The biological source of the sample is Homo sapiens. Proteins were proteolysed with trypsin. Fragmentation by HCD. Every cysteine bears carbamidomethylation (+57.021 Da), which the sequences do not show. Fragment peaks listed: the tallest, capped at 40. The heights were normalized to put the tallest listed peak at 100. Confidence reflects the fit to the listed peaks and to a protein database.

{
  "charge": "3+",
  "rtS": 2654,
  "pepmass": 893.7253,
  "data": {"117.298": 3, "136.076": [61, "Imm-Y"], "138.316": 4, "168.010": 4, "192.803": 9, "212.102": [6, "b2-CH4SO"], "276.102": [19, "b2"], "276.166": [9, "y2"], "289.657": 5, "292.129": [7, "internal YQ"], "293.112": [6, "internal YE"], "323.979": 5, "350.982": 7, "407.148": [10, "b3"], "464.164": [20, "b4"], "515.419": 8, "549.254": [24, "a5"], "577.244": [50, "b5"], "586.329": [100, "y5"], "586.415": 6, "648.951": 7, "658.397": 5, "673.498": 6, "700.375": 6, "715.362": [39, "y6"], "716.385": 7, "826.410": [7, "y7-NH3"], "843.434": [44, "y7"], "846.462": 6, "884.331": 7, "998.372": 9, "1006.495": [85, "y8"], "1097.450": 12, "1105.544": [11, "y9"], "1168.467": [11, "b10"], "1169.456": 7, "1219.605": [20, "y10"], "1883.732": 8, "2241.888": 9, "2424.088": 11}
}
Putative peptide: M(+15.99)QMGIPDDTYYENVYQEPNVTR
P(correct): 98%
Monoisotopic mass: 2678.1629 Da
Share of listed intensity explained: 78%
Bond coverage: 12 of 21
Protein: Protein MFI (MFI, Q8NCR3)
Protein positions: 283-304
Organism: Homo sapiens
Order not fixed by the main ion series: M1-Q2, P6-Y10, Y11-E12, P18-V20, T21-R22